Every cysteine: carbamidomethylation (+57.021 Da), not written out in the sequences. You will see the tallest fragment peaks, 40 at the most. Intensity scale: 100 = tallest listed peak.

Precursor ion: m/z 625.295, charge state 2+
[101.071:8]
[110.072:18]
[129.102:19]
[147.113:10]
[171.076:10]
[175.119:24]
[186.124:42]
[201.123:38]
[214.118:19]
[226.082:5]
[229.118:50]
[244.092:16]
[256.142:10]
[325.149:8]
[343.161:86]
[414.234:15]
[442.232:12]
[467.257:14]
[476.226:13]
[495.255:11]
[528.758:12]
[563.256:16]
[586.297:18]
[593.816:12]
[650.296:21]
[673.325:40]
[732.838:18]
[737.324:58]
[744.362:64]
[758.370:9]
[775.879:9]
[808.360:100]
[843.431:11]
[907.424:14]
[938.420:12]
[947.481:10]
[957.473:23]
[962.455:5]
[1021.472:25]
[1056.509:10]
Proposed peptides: {"VENVASSSGPM[Oxidation]R": "secure, 99%"}
Elemental formula: C49H84N16O20S
Calculated monoisotopic mass: 1248.5769 Da
Intensity explained: 80%
Precursor neutral mass: 1248.575 Da
Order not fixed by the main ion series: V1-E2, G9-M11
Explained peaks: 175.119 y1, 476.226 y4, 563.256 y5, 650.296 y6, 737.324 y7, 808.360 y8, 907.424 y9, 1021.472 y10, 229.118 b2, 343.161 b3, 442.232 b4, 586.297 y6-64, 673.325 y7-64, 744.362 y8-64, 843.431 y9-64, 957.473 y10-64, 325.149 b3-18, 495.255 b5-18, 201.123 a2, 414.234 a4, 186.124 internal-NV-28, 214.118 internal-NV, 226.082 internal-EN-18, 244.092 internal-EN

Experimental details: Material from Homo sapiens was analysed. Sample details: material: tumor tissue; clinical group: adamantinomatous craniopharyngioma. Cleavage enzyme: trypsin. Mass spectrometer Q Exactive Plus, fragmentation HCD.